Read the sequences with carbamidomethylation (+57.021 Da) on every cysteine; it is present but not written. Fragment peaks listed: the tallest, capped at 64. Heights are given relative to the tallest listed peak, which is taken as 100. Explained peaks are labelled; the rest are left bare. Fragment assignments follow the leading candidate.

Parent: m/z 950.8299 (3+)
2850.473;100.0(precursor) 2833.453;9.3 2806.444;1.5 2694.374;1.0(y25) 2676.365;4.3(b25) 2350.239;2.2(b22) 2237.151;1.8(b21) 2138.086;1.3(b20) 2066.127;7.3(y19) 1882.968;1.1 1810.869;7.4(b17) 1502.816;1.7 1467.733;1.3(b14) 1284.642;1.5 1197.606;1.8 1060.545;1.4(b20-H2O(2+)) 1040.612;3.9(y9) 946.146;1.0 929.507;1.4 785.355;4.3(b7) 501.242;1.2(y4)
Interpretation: RANQAEDGIAGLRDEVDTLIVIPNDR [0.90]
Calculated monoisotopic mass: 2849.4631 Da
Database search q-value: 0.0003
From protein: Cell division protein FtsZ (ftsZ, A0ABY3Z883)
Position in protein: 140-165
Organism: Streptomyces rimosus
Observed mass: 2849.468 Da
Order not shown by the fragments: A2-D7, G8-D14, E15-D17, T18-I20, P23-D25

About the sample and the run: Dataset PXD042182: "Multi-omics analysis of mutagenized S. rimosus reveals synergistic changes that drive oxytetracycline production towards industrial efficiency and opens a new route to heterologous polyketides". The sample material stems from Streptomyces rimosus subsp. rimosus. Sample conditions: material: cells. Protein digestion was performed with trypsin. The mass spectrometer used for acquisition was Q Exactive HF. Peaks come from MaxQuant's processed lists, in which most multiply charged fragments are given as 1+.